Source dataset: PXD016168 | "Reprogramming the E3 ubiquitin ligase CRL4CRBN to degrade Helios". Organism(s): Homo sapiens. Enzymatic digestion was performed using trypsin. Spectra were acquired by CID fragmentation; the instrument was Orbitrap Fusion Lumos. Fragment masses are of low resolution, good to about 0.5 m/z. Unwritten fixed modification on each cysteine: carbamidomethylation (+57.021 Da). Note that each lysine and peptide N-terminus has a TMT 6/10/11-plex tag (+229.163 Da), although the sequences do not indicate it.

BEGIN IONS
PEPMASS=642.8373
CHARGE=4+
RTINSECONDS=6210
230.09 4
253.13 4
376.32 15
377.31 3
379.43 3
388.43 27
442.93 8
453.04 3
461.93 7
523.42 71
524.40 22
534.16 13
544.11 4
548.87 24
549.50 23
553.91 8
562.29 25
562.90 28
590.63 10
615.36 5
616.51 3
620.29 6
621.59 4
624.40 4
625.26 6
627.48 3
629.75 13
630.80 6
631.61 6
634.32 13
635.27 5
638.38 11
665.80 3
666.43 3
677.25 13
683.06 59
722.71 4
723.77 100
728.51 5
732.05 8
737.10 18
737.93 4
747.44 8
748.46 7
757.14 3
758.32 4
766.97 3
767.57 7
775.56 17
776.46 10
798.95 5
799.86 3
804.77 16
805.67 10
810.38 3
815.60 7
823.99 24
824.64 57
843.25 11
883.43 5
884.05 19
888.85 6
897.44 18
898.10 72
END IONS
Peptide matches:
  ALSNIRPDYADSNFHDFK: firm
Molecular formula: C110[13C]8H176N28[15N]2O34
From protein: Guanine nucleotide exchange factor VAV3 (VAV3, Q9UKW4)
Protein's organism: Homo sapiens
Measured neutral mass: 2567.320 Da
Specificity: one end was not made by the enzyme
Annotation:
723.77,b(11)++
523.42,y(2)+
683.06,b(16)+++
388.43,y(4)++
562.29,y(7)++ or y(12)+++
823.99,b(13)++
548.87,b(8)++
524.40,y(2)+ iso1
897.44,b(14)++
737.10,y(10)++
775.56,y(4)+
376.32,y(1)+
843.25,y(12)++
638.38,y(3)+
776.46,y(4)+ iso1
615.36,b(4)+
728.51,b(5)+
766.97,b(12)++
377.31,y(1)+ iso1